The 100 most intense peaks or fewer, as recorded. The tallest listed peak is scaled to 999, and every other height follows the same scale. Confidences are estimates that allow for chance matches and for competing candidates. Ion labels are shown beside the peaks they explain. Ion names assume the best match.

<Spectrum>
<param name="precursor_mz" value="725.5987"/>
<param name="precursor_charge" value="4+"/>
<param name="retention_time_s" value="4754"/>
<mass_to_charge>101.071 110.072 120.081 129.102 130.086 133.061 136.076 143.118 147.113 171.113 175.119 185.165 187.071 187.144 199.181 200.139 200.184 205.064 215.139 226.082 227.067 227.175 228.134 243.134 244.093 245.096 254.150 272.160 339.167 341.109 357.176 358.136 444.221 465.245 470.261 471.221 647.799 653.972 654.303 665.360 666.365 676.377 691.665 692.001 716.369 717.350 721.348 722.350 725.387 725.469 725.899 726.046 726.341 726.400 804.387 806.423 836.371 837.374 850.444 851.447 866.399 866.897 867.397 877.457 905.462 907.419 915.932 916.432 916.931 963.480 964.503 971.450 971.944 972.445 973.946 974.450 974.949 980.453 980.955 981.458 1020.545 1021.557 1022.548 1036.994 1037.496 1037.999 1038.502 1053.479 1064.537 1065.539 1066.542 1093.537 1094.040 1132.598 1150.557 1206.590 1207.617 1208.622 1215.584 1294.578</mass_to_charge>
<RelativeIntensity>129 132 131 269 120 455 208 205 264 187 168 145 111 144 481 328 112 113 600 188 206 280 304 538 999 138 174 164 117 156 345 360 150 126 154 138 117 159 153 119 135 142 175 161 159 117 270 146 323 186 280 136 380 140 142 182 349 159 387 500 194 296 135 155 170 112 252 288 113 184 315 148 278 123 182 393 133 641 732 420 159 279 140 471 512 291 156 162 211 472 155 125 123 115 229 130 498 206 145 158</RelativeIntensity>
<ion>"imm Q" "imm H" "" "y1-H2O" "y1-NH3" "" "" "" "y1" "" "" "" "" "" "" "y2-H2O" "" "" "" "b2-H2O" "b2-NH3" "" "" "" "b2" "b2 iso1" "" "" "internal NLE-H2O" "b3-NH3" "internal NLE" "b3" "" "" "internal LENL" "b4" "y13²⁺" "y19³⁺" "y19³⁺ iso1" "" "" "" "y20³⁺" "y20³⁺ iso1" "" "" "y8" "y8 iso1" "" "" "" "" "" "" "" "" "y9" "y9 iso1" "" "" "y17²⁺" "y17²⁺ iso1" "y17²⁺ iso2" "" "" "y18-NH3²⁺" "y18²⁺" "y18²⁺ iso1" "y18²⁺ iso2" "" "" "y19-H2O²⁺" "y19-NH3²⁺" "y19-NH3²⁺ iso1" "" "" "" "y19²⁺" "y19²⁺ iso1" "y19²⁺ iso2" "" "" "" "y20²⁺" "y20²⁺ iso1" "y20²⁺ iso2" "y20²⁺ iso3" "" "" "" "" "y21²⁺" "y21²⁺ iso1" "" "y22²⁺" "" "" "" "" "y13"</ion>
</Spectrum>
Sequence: DQNLENLIEVNSHVSENKN[Deamidated]GSSNTGAK - 95%
PTMs: deamidation on N19
Elemental formula: C117H191N37O49
Calculated mass: 2898.3591 Da
Mass error: +2.3 ppm
Share of listed intensity explained: 48%
From protein: Sciellin (SCEL, O95171)
Protein positions: 544-570
Taxon: Homo sapiens
Precursor neutral mass: 2898.366 Da

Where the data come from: Sample organism: Homo sapiens. Sample conditions: material: saliva; clinical group: healthy; fraction: 5. Digestion protease: trypsin. Peptides were fragmented with HCD.